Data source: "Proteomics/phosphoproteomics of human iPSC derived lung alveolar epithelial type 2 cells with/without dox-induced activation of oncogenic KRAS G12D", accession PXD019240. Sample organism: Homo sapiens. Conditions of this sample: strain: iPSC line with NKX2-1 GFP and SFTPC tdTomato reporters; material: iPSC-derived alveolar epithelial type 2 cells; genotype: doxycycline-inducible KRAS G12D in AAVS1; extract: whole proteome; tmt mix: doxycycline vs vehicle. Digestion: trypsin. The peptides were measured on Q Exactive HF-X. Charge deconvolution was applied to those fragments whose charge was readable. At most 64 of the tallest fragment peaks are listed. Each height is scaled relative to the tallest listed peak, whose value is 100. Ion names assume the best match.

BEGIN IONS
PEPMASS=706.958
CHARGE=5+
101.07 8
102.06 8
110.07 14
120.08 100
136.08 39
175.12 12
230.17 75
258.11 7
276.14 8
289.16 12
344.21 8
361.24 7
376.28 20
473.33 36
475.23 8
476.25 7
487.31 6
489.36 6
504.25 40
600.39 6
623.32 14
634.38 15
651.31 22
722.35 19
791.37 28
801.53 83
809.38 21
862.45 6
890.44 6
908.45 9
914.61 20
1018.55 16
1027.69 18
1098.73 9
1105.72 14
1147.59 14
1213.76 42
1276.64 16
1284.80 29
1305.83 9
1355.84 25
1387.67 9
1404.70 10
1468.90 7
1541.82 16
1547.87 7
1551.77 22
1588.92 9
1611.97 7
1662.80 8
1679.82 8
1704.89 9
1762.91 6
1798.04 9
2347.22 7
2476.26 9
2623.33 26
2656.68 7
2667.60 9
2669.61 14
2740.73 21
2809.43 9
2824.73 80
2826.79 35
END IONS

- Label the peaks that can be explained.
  [(175.12, "y1 +R"), (289.16, "y2 +N"), (475.23, "y4 +GE"), (1018.55, "y7 +GK(tmt)E"), (1147.59, "y8 +E"), (1276.64, "y9 +E"), (1404.70, "y10 +Q"), (1551.77, "y11 +F"), (1679.82, "y12 +Q"), (2347.22, "y15 +K(tmt)YF"), (2476.26, "y16 +E"), (2623.33, "y17 +F"), (2809.43, "y19 +SV"), (344.21, "b1 +(tmt)-N"), (504.25, "b2 +C(cam)"), (651.31, "b3 +F"), (722.35, "b4 +A"), (809.38, "b5 +S"), (908.45, "b6 +V"), (1541.82, "b9 +FEK(tmt)"), (1704.89, "b10 +Y"), (1387.67, "y10-NH3"), (1662.80, "y12-NH3"), (791.37, "b5-H2O"), (890.44, "b6-H2O"), (476.25, "a2"), (623.32, "a3"), (258.11, "int. QE"), (276.14, "int. FQ"), (487.31, "int. EK(tmt)"), (634.38, "int. FEK(tmt)"), (101.07, "imm. Q"), (102.06, "imm. E"), (120.08, "imm. F"), (136.08, "imm. Y"), (230.17, "whole tag")]

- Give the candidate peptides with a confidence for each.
  (tmt)-NC(cam)FASVFEK(tmt)YFQFQEEGK(tmt)EGENR
Probability correct: 99%
Other contenders: none found

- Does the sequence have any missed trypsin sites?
  n = 2; after K9 and K18.

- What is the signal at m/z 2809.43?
  It is y19 at m/z 2809.43: the last 19 residues (SVFEKYFQFQEEGKEGENR), charge 1+.

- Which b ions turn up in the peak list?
  b1, b2, b3, b4, b5, b6, b9 and b10.